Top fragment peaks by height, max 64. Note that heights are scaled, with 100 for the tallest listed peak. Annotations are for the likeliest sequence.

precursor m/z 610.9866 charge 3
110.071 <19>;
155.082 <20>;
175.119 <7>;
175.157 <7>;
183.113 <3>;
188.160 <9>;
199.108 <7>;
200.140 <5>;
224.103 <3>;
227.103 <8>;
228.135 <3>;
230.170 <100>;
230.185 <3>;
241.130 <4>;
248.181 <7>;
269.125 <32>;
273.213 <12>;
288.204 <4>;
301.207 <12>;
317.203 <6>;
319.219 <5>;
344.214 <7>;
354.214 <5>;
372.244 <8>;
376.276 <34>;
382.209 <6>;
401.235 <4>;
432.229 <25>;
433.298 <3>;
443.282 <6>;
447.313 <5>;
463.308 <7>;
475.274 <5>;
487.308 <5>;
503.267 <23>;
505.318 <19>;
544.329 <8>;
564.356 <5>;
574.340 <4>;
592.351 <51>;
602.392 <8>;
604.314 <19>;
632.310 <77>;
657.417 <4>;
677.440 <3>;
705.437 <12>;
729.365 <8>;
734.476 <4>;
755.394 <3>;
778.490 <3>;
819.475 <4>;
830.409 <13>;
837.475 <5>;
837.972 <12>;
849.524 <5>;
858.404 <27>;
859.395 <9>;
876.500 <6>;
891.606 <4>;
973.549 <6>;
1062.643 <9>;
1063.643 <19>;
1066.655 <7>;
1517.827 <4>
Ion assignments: [(155.08, "int. PG"), (199.11, "int. EP-CO"), (200.14, "int. NL-CO"), (227.10, "int. EP"), (228.14, "int. NL"), (230.17, "whole tag"), (269.13, "int. PGN"), (317.20, "b1+"), (344.21, "y4-H2O++"), (376.28, "y1+"), (382.21, "int. PGNL"), (401.24, "y5-H2O++"), (432.23, "b2+"), (475.27, "a3+"), (487.31, "y2-H2O+"), (503.27, "b3+"), (505.32, "y2+"), (574.34, "y3-H2O+"), (592.35, "y3+"), (604.31, "a4+"), (632.31, "b4+"), (705.44, "y4+"), (729.37, "b5+"), (819.48, "y5+"), (830.41, "a6+"), (858.40, "b6+"), (876.50, "y6+"), (973.55, "y7+")]
Rank 1: [+229.1629]-SDAEPEPGNLSEK[+229.1629] - 99%
Mods: a TMT 6/10/11-plex tag on the N-terminus and a TMT 6/10/11-plex tag on K13
Molecular formula: C72[13C]8H129N17[15N]2O29
Error: -1.8 ppm
Share of listed intensity explained: 69%
Protein: Signal-induced proliferation-associated protein 1 (SIPA1, Q96FS4)
Taxon: Homo sapiens
Precursor neutral mass: 1829.938 Da

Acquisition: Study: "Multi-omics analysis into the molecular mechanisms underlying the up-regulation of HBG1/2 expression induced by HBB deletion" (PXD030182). Species of origin: Homo sapiens. The study asks how homozygous knockout of HBB in the human erythroid progenitor cell line HUDEP2 leads to up-regulation of HBG1/2 (fetal globin). Wild-type and HBB-knockout cells (three biological replicates each) were compared by ATAC-seq, RNA-seq, TMT-labelled proteomics and TiO2-enriched phosphoproteomics. Sample conditions: strain: HUDEP2; material: cells; mixed conditions: wild type and HBB knockout. The protein sample was treated with trypsin for digestion. Instrument = LTQ Orbitrap; fragmentation = HCD.